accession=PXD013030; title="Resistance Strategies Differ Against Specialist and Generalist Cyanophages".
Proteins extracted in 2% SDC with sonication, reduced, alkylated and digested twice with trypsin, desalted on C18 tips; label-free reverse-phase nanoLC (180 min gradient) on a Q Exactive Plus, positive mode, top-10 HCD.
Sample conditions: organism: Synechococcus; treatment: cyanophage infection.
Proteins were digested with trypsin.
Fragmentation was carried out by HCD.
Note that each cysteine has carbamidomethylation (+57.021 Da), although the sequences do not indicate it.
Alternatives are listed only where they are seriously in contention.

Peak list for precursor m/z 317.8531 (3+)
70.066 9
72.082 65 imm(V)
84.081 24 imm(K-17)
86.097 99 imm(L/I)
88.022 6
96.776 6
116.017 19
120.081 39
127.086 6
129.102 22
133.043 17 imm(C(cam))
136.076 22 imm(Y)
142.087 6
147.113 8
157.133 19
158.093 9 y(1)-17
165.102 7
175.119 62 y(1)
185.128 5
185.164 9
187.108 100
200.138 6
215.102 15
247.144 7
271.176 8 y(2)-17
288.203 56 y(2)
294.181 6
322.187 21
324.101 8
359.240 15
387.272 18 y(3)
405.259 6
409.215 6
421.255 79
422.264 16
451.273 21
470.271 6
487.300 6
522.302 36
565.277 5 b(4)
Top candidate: KIYCVLR (high, 95%)
Modified residues: only the fixed ones; Formula: C43H74N12O10S; Calculated monoisotopic mass: 950.5372 Da; Error: +0.3 ppm; Explained intensity: 43%; Bonds covered: 3 of 6; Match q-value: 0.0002